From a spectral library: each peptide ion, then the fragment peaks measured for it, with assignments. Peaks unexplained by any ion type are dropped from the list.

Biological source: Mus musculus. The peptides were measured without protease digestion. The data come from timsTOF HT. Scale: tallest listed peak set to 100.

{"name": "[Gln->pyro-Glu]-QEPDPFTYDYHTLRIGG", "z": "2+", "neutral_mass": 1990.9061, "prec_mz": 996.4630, "peaks": [[402.247,12,"y4+"],[515.326,23,"y5+"],[532.204,11,"b5-H2O+"],[550.222,20,"b5+"],[616.388,10,"y6+"],[648.315,13,"y11++"],[753.443,10,"y7+"],[761.382,13,"y13-H2O++"],[770.382,100,"y13++"],[780.325,17,"b7-H2O+"],[876.425,13,"y15++"],[958.939,21,"b16++"],[987.456,30,"precursor-H2O++"]]}
Confidence: 99%

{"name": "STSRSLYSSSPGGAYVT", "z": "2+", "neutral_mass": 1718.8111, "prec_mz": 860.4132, "peaks": [[219.132,13,"y2+"],[446.200,7,"internal PGGAY"],[519.753,12,"b10-H2O++"],[545.272,10,"internal PGGAYV"],[577.277,10,"b11++"],[632.337,12,"b6+"],[660.816,10,"b14-H2O++"],[664.332,50,"y7+"],[669.818,100,"b14++"],[742.847,16,"b15-NH3++"],[751.350,47,"y8+"],[795.391,10,"b7+"],[800.887,28,"b16++"],[801.392,35,"b16++ iso1"],[851.904,12,"precursor-NH3++"],[882.433,8,"b8+"],[925.425,19,"y10+"],[1038.483,7,"b10-H2O+"],[1056.487,26,"b10+"],[1267.580,8,"b13+"],[1338.604,22,"b14+"]]}
Confidence: 99%